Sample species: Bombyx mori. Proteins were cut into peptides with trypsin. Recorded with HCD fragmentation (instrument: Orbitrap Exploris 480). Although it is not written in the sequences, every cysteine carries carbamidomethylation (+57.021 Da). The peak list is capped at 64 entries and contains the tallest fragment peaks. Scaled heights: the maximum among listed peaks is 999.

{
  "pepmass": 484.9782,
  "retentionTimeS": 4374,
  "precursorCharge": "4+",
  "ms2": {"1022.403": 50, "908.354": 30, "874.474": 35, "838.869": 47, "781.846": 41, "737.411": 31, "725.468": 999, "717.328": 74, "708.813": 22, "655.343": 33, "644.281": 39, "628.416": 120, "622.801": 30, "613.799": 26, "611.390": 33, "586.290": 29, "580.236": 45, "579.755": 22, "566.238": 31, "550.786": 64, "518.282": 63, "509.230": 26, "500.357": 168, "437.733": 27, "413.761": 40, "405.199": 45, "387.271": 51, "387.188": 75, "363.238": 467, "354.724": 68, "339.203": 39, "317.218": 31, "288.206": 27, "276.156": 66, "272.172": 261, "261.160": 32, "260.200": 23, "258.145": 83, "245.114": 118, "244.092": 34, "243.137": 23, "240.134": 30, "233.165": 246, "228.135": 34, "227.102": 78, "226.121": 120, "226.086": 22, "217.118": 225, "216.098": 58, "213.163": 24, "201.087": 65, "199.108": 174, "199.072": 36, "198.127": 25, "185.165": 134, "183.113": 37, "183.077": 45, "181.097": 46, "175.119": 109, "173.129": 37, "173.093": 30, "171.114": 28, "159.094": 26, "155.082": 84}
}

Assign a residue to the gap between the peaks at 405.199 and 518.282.
The peaks are 113.083 apart, matching leucine or isoleucine (L/I) with residue mass 113.084.

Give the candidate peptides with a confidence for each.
{"FLNEFDRDMNHLEEK": "99%"}

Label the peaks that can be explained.
233.165 [a2], 258.145 [y2-H2O], 261.160 [b2], 276.156 [y2], 387.188 [y3-H2O], 405.199 [y3], 518.282 [y4], 655.343 [y5], 708.813 [y11-NH3++], 717.328 [y11++], 781.846 [y12++], 838.869 [y13++]

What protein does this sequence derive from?
1,4-alpha-glucan branching enzyme (A0A8R2GAR6), residues 564 to 578.

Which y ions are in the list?
y2, y3, y4, y5, y11, y12 and y13.